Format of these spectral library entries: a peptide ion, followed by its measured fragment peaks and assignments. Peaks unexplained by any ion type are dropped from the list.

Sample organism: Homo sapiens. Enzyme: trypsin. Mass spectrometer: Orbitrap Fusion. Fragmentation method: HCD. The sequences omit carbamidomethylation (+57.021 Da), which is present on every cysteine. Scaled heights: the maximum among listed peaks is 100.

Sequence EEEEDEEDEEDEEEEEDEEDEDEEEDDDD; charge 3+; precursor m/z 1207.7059
> 102.0550 9 <a(1)+>
> 134.0448 18 <y(1)+>
> 217.0819 5 <ED-CO internal>
> 231.0611 23 <y(2)-H2O+>
> 241.0814 11 <b(2)-H2O+>
> 245.0766 21 <ED internal>
> 249.0716 57 <y(2)+>
> 259.0923 29 <b(2)+>
> 346.0883 26 <y(3)-H2O+>
> 356.1090 13 <EED-H2O internal>
> 364.0988 27 <y(3)+>
> 370.1244 14 <b(3)-H2O+>
> 374.1193 39 <EED internal>
> 388.1351 24 <b(3)+>
> 461.1153 14 <y(4)-H2O+>
> 475.1309 8 <EDDD internal>
> 479.1261 56 <y(4)+>
> 489.1457 19 <DEED internal>
> 499.1674 6 <b(4)-H2O+>
> 503.1618 33 <EEED internal>
> 517.1774 31 <b(4)+>
> 590.1574 14 <y(5)-H2O+>
> 608.1693 57 <y(5)+>
> 614.1940 20 <b(5)-H2O+>
> 632.2058 60 <b(5)+>
> 719.1987 15 <y(6)-H2O+>
> 737.2105 82 <y(6)+>
> 743.2357 22 <b(6)-H2O+>
> 761.2469 84 <b(6)+>
> 848.2397 13 <y(7)-H2O+>
> 866.2578 10 <y(7)+>
> 872.2784 19 <b(7)-H2O+>
> 890.2897 96 <b(7)+>
> 963.2697 12 <y(8)-H2O+>
> 981.2805 73 <y(8)+>
> 987.3082 12 <b(8)-H2O+>
> 1005.3176 87 <b(8)+>
> 1092.3182 13 <y(9)-H2O+>
> 1106.3596 5 <a(9)+>
> 1110.3225 28 <y(9)+>
> 1116.3477 22 <b(9)-H2O+>
> 1134.3595 100 <b(9)+>
> 1225.3508 40 <y(10)+>
> 1245.3904 17 <b(10)-H2O+>
> 1263.4014 71 <b(10)+>
> 1336.3828 7 <y(11)-H2O+>
> 1354.3929 24 <y(11)+>
> 1360.4198 10 <b(11)-H2O+>
> 1378.4268 35 <b(11)+>
> 1483.4252 5 <y(12)+>
> 1489.4641 8 <b(12)-H2O+>
> 1507.4712 31 <b(12)+>
> 1598.4525 11 <y(13)+>
> 1636.5106 11 <b(13)+>
ID confidence: 99%